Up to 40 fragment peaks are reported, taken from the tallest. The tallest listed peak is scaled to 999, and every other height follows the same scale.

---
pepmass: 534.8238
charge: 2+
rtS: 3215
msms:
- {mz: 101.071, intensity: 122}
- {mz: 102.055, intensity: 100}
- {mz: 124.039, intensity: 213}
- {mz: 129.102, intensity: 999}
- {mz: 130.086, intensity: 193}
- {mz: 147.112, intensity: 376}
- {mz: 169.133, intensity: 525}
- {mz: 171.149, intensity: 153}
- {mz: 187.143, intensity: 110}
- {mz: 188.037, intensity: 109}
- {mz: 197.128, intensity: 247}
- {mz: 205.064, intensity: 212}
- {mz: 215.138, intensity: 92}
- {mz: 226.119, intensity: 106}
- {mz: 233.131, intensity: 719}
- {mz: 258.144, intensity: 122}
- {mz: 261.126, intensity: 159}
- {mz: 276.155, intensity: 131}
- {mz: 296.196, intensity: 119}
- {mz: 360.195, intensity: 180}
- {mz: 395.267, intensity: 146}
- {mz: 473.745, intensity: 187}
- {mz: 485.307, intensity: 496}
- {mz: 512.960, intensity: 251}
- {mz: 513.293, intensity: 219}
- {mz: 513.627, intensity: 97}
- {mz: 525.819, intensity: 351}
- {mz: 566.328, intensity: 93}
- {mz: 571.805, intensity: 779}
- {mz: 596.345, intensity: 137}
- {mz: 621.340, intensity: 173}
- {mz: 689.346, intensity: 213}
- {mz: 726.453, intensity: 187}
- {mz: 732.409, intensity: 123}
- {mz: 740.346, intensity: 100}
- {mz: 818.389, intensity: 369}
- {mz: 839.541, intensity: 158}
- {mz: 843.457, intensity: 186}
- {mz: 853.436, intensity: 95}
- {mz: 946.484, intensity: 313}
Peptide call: QTILQPQIK [firm]
Modifications: none
Monoisotopic mass: 1067.6339 Da
Precursor error: -0.8 ppm
Neutral mass: 1067.633 Da
Annotated peaks:
m/z 147.11: y1 +K
m/z 485.31: y4 +PQI
m/z 726.45: y6 +LQ
m/z 839.54: y7 +I
m/z 129.10: y1-H2O
m/z 130.09: y1-NH3
m/z 596.35: y5-NH3
m/z 566.33: b5-H2O
m/z 101.07: a1
m/z 525.82: precursor-H2O 2+
Looks chimeric with: M(+15.99)IVVPVKEGENIEK, charge 3, m/z 534.29; its peaks: b2 261.13, y2 276.16, b3 360.20, y6 689.35, y7 818.39, y8 946.48

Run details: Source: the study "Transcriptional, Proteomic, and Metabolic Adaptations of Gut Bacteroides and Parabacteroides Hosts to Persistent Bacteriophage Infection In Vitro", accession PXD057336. Protease for the digest: trypsin. Tandem mass spectra were obtained on Orbitrap Exploris 480 by means of HCD fragmentation.